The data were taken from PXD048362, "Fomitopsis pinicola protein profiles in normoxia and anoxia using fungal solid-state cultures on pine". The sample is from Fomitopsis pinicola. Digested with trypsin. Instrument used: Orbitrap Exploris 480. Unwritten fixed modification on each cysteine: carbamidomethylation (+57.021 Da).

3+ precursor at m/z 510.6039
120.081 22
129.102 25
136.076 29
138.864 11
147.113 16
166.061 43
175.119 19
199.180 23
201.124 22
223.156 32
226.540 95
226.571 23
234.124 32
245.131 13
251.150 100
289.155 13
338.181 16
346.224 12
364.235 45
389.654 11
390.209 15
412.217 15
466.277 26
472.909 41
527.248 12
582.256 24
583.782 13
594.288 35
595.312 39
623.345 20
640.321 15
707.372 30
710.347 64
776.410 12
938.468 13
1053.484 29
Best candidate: IHLIDDLDEYRK [50%]; alternatively IHLLDDLDEYRK [50%]
Measured neutral mass: 1528.790 Da
Assignments for the leading candidate: [(147.113, "y(1)"), (466.277, "y(3)"), (595.312, "y(4)"), (710.347, "y(5)"), (412.217, "y(6)++"), (938.468, "y(7)"), (1053.484, "y(8)"), (527.248, "y(8)++"), (583.782, "y(9)++"), (640.321, "y(10)++"), (472.909, "y(11)+++"), (251.150, "b(2)"), (364.235, "b(3)"), (707.372, "b(6)"), (129.102, "y(1)-H2O"), (289.155, "y(4)-H2O++"), (346.224, "b(3)-H2O"), (223.156, "a(2)"), (136.076, "imm(Y)")]